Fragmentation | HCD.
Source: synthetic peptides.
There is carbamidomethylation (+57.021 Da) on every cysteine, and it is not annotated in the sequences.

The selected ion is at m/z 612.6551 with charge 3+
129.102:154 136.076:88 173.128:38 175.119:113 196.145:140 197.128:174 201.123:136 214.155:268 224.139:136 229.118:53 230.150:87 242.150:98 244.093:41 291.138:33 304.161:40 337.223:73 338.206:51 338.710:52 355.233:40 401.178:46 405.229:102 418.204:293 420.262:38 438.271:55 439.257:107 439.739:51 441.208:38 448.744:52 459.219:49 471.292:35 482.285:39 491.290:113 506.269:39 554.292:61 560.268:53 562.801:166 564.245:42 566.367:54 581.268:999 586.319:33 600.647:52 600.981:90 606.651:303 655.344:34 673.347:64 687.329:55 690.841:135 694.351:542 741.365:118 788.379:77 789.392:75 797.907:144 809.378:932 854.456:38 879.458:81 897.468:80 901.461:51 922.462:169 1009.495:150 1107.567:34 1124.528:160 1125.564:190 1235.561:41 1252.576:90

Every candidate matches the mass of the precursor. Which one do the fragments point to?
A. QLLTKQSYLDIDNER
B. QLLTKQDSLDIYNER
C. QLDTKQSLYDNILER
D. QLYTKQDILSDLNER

Candidate B, QLLTKQDSLDIYNER. Ion matches (b and y): 11 for A, 17 for B, 7 for C and 7 for D.

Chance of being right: 0.99
Fragment assignments: immonium Y (136.076) | int SL-CO (173.128) | y1 (175.119) | int SL (201.123) | a2 (214.155) | b2-H2O (224.139) | int LD (229.118) | int TK (230.150) | b2 (242.150) | int QD (244.093) | y4++ (291.138) | y2 (304.161) | b3-H2O (337.223) | b3-NH3 (338.206) | b3 (355.233) | y3-NH3 (401.178) | b7-H2O++ (405.229) | y3 (418.204) | b4-H2O (438.271) | b4-NH3 (439.257) | b8-H2O++ (448.744) | int KQDS (459.219) | int LTKQ (471.292) | b10-H2O++ (562.801) | y4-NH3 (564.245) | b5-H2O (566.367) | y4 (581.268) | precursor-H2O+++ (606.651) | y11++ (690.841) | y5 (694.351) | y12++ (741.365) | y13-NH3++ (789.392) | y13++ (797.907) | y6 (809.378) | y14++ (854.456) | b8-NH3 (897.468) | y7 (922.462) | y8 (1009.495) | y9 (1124.528) | y10-NH3 (1235.561) | y10 (1252.576)